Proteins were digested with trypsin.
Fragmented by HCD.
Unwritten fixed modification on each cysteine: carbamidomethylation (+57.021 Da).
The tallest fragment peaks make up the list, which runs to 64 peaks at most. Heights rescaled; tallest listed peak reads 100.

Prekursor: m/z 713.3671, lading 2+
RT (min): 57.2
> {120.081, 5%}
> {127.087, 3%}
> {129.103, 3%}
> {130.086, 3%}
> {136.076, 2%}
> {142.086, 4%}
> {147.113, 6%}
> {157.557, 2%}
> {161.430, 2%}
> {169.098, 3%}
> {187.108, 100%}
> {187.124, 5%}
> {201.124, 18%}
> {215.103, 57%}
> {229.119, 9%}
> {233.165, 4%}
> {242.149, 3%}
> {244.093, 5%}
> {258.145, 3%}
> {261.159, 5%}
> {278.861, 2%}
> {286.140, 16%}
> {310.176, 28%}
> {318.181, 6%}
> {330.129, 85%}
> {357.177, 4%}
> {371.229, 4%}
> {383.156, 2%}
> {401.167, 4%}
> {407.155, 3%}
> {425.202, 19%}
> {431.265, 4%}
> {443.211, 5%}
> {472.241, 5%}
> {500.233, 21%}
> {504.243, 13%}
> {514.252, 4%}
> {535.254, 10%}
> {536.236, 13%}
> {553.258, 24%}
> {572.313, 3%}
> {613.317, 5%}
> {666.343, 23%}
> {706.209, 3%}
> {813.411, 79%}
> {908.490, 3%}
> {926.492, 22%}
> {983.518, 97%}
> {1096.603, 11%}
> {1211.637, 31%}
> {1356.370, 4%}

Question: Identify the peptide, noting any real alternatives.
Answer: DVDLGIFIQDYK
Match probability: 0.99

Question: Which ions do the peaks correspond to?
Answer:
187.11,a2
983.52,y8
330.13,b3
813.41,y6
215.10,b2
1211.64,y10
310.18,y2
553.26,y4
666.34,y5
926.49,y7
500.23,b5
425.20,y3
201.12,DL-CO internal
286.14,DLG internal
504.24,FIQD internal
536.24,y4-NH3
1096.60,y9
535.25,y4-H2O
229.12,DL internal
318.18,GIF internal
147.11,y1
613.32,b6
120.08,F immonium
261.16,IF internal
443.21,b4
472.24,a5
244.09,QD internal
431.27,LGIF internal
357.18,IQD internal
233.17,IF-CO internal
130.09,y1-NH3
242.15,IQ internal
908.49,y7-H2O
129.10,y1-H2O
407.16,QDY internal
136.08,Y immonium

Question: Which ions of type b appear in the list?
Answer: b2, b3, b4, b5 and b6.

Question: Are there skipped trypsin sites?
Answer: No missed sites.

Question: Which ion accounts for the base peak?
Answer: m/z 187.108: a2, the first 2 residues (DV), charge 1+, minus CO.